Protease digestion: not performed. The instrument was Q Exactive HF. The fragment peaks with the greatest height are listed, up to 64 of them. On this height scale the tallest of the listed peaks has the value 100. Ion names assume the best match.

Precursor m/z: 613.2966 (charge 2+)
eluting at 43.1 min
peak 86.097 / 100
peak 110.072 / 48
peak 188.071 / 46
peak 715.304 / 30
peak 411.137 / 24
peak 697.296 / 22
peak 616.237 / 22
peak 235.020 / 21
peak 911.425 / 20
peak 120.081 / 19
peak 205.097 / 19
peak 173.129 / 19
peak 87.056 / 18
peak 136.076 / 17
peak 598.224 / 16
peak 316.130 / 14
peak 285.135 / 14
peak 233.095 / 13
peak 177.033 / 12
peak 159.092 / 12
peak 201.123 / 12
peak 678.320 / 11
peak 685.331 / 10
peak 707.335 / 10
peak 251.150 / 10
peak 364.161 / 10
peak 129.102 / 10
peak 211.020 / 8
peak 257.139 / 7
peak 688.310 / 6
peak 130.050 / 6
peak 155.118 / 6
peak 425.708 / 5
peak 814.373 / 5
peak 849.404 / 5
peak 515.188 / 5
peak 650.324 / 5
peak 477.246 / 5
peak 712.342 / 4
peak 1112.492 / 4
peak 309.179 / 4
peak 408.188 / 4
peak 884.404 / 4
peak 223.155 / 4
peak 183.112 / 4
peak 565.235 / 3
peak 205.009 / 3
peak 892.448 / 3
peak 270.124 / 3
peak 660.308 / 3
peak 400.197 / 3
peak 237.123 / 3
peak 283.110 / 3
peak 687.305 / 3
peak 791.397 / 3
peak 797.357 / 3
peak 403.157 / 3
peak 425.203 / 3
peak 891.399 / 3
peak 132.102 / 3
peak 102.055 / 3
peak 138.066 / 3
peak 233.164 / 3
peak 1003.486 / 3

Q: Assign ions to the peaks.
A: 86.10 -> immonium L/I; 110.07 -> immonium H; 911.43 -> y7; 205.10 -> y1; 173.13 -> a2; 87.06 -> immonium N; 316.13 -> y2-H2O; 159.09 -> immonium W; 201.12 -> b2; 678.32 -> b6; 685.33 -> y5; 707.34 -> int(PEHLTE); 364.16 -> int(PEH); 814.37 -> y6; 650.32 -> a6; 477.25 -> int(PEHL); 1112.49 -> y9; 183.11 -> b2-H2O; 892.45 -> b8; 660.31 -> b6-H2O; 791.40 -> b7; 102.06 -> immonium E; 1003.49 -> b9-H2O

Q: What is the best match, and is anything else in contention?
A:
1. ISNPEHLTEW (99%)

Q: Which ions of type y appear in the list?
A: y1, y5, y6, y7 and y9.

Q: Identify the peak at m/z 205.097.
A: What appears at m/z 205.097 is y1, namely the last residue (W), charge 1+.